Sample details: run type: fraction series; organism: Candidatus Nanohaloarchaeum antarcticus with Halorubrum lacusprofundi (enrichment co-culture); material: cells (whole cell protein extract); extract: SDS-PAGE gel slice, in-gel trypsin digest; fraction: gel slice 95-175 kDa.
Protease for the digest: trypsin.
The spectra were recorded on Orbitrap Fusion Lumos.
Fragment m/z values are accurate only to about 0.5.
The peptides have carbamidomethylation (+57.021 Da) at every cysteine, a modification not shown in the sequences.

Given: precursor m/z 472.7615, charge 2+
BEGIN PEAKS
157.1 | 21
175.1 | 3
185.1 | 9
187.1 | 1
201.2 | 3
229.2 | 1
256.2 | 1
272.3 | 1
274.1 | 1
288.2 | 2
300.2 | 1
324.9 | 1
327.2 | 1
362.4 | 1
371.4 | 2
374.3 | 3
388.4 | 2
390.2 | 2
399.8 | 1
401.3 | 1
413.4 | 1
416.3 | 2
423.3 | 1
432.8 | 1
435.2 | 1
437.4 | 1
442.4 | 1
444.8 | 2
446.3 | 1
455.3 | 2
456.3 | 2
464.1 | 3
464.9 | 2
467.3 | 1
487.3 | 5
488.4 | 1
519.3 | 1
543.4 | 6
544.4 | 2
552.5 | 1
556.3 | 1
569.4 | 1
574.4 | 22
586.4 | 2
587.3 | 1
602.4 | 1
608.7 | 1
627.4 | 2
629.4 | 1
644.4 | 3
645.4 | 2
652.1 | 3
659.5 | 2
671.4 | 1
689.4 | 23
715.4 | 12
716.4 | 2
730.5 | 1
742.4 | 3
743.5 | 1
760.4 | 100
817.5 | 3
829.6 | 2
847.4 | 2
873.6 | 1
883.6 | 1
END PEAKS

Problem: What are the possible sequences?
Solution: AIADSAQIR [0.99]

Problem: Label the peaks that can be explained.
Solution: 157.1 a2 or y1-H2O, 175.1 y1, 185.1 b2, 416.3 y3, 487.3 y4, 488.4 y4 iso1, 574.4 y5, 689.4 y6, 760.4 y7

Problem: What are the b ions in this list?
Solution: b2.

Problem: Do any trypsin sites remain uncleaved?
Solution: It has none.

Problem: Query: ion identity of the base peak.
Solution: The signal at m/z 760.4 corresponds to y7, namely the last 7 residues (ADSAQIR), charge 1+.

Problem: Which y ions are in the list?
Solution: y1, y3, y4, y5, y6 and y7.